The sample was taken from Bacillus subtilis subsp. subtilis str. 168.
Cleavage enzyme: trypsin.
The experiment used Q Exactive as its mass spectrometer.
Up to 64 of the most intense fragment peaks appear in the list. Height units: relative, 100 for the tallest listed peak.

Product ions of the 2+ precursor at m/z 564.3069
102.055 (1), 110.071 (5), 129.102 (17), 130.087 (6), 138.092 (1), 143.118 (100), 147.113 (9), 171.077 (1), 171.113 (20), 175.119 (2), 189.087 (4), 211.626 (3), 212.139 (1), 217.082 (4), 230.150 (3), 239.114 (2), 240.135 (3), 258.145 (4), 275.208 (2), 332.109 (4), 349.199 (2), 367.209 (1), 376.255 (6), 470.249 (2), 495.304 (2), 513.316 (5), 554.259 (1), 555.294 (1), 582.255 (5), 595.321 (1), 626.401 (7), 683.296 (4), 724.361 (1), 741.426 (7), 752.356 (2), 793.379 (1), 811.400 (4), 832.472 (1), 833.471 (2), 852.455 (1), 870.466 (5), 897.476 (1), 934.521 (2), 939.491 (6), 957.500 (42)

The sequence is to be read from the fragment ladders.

The precursor is at m/z 564.3069, its charge is 2+, and its neutral mass is 1126.599 Da.

Reading the y ions from the C-terminus, with water plus a proton (19.018) as the start:
y1 147.113: +128.095 = K
y2 275.208: +128.095 = K
y3 376.255: +101.047 = T
y4 513.316: +137.061 = H
y5 626.401: +113.085 = L/I
y6 741.426: +115.025 = D
y7 870.466: +129.040 = E
y8 957.500: +87.034 = S
MH+ exceeds the last y ion by 170.11, corresponding to a mass that would fit A + V, or G + L/I

b fragments, read from the N-terminus, starting with one proton (1.007):
b2 171.113: +170.106 = a mass that would fit A + V, or G + L/I
b3 258.145: +87.032 = S
b? 752.356: +494.211 = a gap of unknown composition
Delta (MH+ - H2O - last b): 357.24 = a gap of unknown composition

From these steps alone: (170.106 Da)SEDLHTKK. L stands for leucine or isoleucine, which have the same mass.

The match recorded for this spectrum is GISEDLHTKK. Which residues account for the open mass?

GI weighs 170.106, for the gap of 170.106.
Whole peptide: calculated 1126.598 Da, measured 1126.599.

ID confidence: secure, 99%
Peak assignments:
m/z 102.06: immonium E
m/z 110.07: immonium H
m/z 129.10: y1-H2O
m/z 130.09: y1-NH3
m/z 143.12: a2
m/z 147.11: y1
m/z 171.11: b2
m/z 189.09: int. SE-CO
m/z 217.08: int. SE
m/z 230.15: a3
m/z 239.11: int. HT
m/z 240.14: b3-H2O
m/z 258.15: b3
m/z 275.21: y2
m/z 332.11: int. SED
m/z 349.20: int. HTK-H2O
m/z 367.21: int. HTK
m/z 376.26: y3
m/z 470.25: y8-H2O++
m/z 495.30: y4-H2O
m/z 513.32: y4
m/z 626.40: y5
m/z 724.36: a7
m/z 741.43: y6
m/z 752.36: b7
m/z 852.46: y7-H2O
m/z 870.47: y7
m/z 939.49: y8-H2O
m/z 957.50: y8